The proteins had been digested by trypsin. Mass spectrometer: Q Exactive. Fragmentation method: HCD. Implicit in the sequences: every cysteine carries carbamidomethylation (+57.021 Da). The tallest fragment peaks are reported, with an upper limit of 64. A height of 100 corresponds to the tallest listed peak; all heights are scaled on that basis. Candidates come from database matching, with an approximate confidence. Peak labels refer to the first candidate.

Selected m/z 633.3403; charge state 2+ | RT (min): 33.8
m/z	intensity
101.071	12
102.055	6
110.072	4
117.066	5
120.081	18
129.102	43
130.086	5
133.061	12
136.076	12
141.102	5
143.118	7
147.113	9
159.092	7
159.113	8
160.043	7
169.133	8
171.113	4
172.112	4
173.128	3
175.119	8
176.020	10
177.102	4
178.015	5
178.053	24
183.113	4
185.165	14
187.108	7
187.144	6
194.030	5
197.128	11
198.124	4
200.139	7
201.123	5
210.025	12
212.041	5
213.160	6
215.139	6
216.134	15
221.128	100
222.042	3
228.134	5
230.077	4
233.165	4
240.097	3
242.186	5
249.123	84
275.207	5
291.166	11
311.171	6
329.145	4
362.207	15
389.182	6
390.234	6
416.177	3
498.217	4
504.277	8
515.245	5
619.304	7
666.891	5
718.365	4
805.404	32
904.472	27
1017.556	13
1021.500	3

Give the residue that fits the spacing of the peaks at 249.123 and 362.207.
A difference of 113.084 is observed; it matches leucine or isoleucine (L/I), residue mass 113.084.

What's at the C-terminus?
K (lysine).

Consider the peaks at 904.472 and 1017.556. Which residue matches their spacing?
The spacing of 113.084 matches leucine or isoleucine (L/I), whose residue mass is 113.084.

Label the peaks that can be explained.
147.113 is y(1) +K, 291.166 is y(3) +GS, 390.234 is y(4) +V, 504.277 is y(5) +N, 619.304 is y(6) +D, 718.365 is y(7) +V, 805.404 is y(8) +S, 904.472 is y(9) +V, 1017.556 is y(10) +I, 249.123 is b(2) +TF, 362.207 is b(3) +I, 129.102 is y(1)-H2O, 130.086 is y(1)-NH3, 216.134 is y(2)-H2O, 221.128 is a(2), 159.113 is VS-CO internal, 185.165 is IV-CO internal, 187.108 is VS internal, 213.160 is IV internal, 230.077 is DN internal, 329.145 is VDN internal, 416.177 is SVDN internal, 120.081 is imm F

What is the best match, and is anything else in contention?
TFIVSVDNVGSK (99%)

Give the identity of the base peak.
At m/z 221.128: a(2), corresponding to the first 2 residues (TF), charge 1+, minus CO.

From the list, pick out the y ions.
y1, y3, y4, y5, y6, y7, y8, y9 and y10.